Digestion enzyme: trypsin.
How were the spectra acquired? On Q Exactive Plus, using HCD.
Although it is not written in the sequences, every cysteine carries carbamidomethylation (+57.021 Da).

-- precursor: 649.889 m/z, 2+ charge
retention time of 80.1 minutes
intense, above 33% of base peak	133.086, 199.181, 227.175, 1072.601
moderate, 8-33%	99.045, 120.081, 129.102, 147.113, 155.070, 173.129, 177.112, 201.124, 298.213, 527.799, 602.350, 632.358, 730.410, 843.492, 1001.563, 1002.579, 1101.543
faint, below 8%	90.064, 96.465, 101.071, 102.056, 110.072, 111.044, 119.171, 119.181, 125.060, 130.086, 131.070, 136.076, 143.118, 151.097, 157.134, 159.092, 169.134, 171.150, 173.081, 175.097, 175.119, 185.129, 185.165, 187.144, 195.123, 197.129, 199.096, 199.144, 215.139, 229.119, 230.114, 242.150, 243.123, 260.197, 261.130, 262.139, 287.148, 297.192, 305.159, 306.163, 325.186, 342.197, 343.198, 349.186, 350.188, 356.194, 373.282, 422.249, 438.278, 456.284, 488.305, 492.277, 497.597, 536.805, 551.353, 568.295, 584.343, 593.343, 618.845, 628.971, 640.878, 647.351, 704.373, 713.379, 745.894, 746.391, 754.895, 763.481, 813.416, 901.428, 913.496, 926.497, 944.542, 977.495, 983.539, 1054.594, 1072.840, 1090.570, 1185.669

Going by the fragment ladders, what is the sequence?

Precursor m/z 649.889, charge 2+, neutral mass 1297.763 Da.

The y-ion series, read from the C-terminus, with a start of 19.018 (water plus a proton):
y1 147.113: +128.095 = K
y2 260.197: +113.084 = L/I
y3 373.282: +113.085 = L/I
y4 488.305: +115.023 = D
y5 602.350: +114.045 = N
y6 730.410: +128.060 = Q
y7 843.492: +113.082 = L/I
y8 944.542: +101.050 = T
y9 1001.563: +57.021 = G
y10 1072.601: +71.038 = A
Taking the last y ion from MH+ leaves 226.17 = a gap consistent with L/I + L/I

b ladder from the N-terminus, baseline proton = 1.007:
b2 227.175: +226.168 = a gap consistent with L/I + L/I
b3 298.213: +71.038 = A
b5 456.284: +158.071 = possibly A + S, or G + T (order not shown)
b? 926.497: +470.213 = a stretch of undetermined residues
What is left from the last b ion to MH+ less water: 354.26 = a stretch of undetermined residues

Together the steps give {226.168}AGTLQNDLLK, with each open stretch written as its mass. Leu and Ile weigh the same, so both are written L.

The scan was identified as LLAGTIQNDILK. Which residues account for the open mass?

LL accounts for the 226.168 gap (calc. 226.168).
Total: 1297.761 Da calculated, 1297.763 Da from the precursor.

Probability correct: 0.99
Fragment matches:
| m/z | ion |
|---|---|
| 199.181 | a2+ |
| 1072.601 | y10+ |
| 227.175 | b2+ |
| 1001.563 | y9+ |
| 730.410 | y6+ |
| 201.124 | int(DI-CO) |
| 147.113 | y1+ |
| 843.492 | y7+ |
| 527.799 | y10-H2O++ |
| 129.102 | y1-H2O+ |
| 298.213 | b3+ |
| 602.350 | y5+ |
| 944.542 | y8+ |
| 260.197 | y2+ |
| 1054.594 | y10-H2O+ |
| 325.186 | int(TIQ-H2O) |
| 230.114 | int(AGT) |
| 130.086 | y1-NH3+ |
| 185.129 | int(LA) |
| 187.144 | int(TI-CO) |
| 343.198 | int(TIQ) |
| 536.805 | y10++ |
| 713.379 | y6-NH3+ |
| 157.134 | int(LA-CO) |
| 215.139 | int(TI) |
| 101.071 | immonium Q |
| 584.343 | y5-H2O+ |
| 373.282 | y3+ |
| 197.129 | int(TI-H2O) |
| 242.150 | int(IQ) |
| 492.277 | y9-H2O++ |
| 640.878 | p-H2O++ |
| 456.284 | b5+ |
| 926.497 | b9+ |
| 488.305 | y4+ |
| 593.343 | y11++ |
| 422.249 | y7++ |
| 356.194 | int(IQN) |
| 229.119 | int(DI) |
| 551.353 | b6-H2O+ |